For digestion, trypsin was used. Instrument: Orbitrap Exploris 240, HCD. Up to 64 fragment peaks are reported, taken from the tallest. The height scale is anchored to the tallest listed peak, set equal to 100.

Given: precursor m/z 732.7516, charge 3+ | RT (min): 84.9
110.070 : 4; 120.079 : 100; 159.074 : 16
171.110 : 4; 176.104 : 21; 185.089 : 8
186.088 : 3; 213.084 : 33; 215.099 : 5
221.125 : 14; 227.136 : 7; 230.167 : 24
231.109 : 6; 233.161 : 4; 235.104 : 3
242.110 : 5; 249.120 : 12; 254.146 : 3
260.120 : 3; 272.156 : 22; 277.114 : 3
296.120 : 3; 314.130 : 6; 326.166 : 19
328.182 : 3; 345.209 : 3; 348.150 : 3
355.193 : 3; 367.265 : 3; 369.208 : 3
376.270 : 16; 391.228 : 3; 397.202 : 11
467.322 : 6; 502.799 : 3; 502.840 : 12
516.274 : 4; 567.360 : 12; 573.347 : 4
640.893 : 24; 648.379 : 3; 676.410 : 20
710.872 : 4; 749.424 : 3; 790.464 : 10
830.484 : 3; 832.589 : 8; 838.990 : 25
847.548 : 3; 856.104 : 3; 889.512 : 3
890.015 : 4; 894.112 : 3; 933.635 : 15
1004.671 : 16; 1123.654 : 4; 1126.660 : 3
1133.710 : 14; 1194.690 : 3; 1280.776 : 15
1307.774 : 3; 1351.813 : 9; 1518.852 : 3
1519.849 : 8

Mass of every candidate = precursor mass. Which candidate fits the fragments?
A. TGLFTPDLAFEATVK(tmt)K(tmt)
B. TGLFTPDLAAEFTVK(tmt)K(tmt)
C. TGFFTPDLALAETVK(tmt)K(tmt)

TGLFTPDLAFEATVK(tmt)K(tmt), labeled A. The number of matched b and y ions is 18 for A, 14 for B and 8 for C.

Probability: 0.99
Fragment matches: 376.270 is y1, 367.265 is y2++, 832.589 is y3, 933.635 is y4, 467.322 is y4++, 1004.671 is y5, 502.840 is y5++, 1133.710 is y6, 567.360 is y6++, 1280.776 is y7, 640.893 is y7++, 1351.813 is y8, 676.410 is y8++, 790.464 is y10++, 838.990 is y11++, 889.512 is y12++, 159.074 is b2, 272.156 is b3, 830.484 is y11-NH3++, 254.146 is b3-H2O, 171.110 is GL internal, 185.089 is PD-CO internal, 213.084 is PD internal, 221.125 is FT-CO internal, 231.109 is FT-H2O internal, 249.120 is FT internal, 277.114 is FE internal, 296.120 is TPD-H2O internal, 314.130 is TPD internal, 326.166 is PDL internal, 348.150 is AFE internal, 397.202 is PDLA internal, 120.079 is immonium F, 230.167 is whole tag, 890.015 is y12++ isotope